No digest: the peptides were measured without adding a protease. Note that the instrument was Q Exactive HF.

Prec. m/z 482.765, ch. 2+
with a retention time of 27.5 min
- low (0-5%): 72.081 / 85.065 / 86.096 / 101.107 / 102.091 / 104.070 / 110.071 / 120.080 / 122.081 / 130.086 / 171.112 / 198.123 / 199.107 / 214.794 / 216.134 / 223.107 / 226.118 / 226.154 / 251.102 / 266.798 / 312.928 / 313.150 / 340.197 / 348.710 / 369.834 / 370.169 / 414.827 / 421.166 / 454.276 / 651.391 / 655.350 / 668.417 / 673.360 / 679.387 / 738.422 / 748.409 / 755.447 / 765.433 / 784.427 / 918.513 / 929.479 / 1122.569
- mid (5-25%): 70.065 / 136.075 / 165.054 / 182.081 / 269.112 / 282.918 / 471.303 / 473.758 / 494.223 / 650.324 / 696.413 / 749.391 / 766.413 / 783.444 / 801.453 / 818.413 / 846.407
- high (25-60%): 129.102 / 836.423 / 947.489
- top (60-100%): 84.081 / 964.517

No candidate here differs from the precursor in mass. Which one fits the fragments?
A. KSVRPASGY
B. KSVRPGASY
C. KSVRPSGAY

B. Matched b and y ions: 8 for A, 11 for B and 8 for C.

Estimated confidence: 99%
Peak annotations: 70.065 -> immonium P, 72.081 -> immonium V, 84.081 -> immonium K-NH3, 101.107 -> a1, 136.075 -> immonium Y, 182.081 -> y1, 198.123 -> b2-H2O, 199.107 -> b2-NH3, 216.134 -> b2, 226.118 -> PGA internal, 251.102 -> y2-H2O, 269.112 -> y2, 313.150 -> PGAS internal, 340.197 -> b7-NH3^2+, 348.710 -> b7^2+, 454.276 -> b4-NH3, 471.303 -> b4, 473.758 -> p-H2O^2+, 494.223 -> y5, 650.324 -> y6, 668.417 -> a7, 679.387 -> b7-NH3, 696.413 -> b7, 749.391 -> y7, 755.447 -> a8, 765.433 -> b8-H2O, 766.413 -> b8-NH3, 783.444 -> b8, 818.413 -> y8-H2O, 836.423 -> y8, 964.517 -> p